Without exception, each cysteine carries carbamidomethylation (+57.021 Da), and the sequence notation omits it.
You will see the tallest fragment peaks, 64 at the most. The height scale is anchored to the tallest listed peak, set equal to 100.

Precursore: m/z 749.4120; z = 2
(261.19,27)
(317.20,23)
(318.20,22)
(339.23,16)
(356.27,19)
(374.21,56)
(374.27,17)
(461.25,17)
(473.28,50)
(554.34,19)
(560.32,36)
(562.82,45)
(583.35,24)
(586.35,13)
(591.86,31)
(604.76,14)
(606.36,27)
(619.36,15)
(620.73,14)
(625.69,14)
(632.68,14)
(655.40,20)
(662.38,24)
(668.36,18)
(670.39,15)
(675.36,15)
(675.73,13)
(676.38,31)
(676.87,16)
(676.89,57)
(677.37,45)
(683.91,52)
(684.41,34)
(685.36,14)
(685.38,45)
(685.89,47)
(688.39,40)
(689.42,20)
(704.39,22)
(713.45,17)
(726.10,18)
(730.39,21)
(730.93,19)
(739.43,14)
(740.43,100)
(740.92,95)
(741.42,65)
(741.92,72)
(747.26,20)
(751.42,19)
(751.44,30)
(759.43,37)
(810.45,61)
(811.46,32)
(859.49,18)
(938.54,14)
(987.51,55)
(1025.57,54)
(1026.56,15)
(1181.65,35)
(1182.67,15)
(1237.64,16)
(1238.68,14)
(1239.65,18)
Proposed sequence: MGKGVSKAVEHINK (prob. 0.99)
Modified residues: none
Chemical formula: C64H112N20O19S
Calculated mass: 1496.8133 Da
Mass error: -2.6 ppm
Backbone bonds with an ion: 10 of 13
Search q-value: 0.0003
Neutral mass: 1496.809 Da
Specificity: one end was not made by the enzyme
Fragment annotation:
mz,ion
261.19,y2
739.43,y6
810.45,y7
938.54,y8
1025.57,y9
1181.65,y11
655.40,y12++
683.91,y13++
317.20,b3
473.28,b5
560.32,b6
688.39,b7
759.43,b8
987.51,b10
1237.64,b12
619.36,b12++
676.38,b13++
670.39,b7-H2O
356.27,y3-H2O or b4-H2O
374.21,y3 or b4
562.82,y10++ or b11++
740.43,parent-H2O++
689.42,b7 isotope
811.46,y7 isotope
1026.56,y9 isotope
1182.67,y11 isotope
1238.68,b12 isotope

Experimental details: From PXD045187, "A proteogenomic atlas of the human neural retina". Material from Homo sapiens was analysed. Sample details: material: neural retina; clinical group: healthy (no visual impairment). The peptides come from proteins digested with chymotrypsin. Measurements were performed with timsTOF Pro 2 as the instrument. The fragment scans are low resolution (about ±0.5 m/z).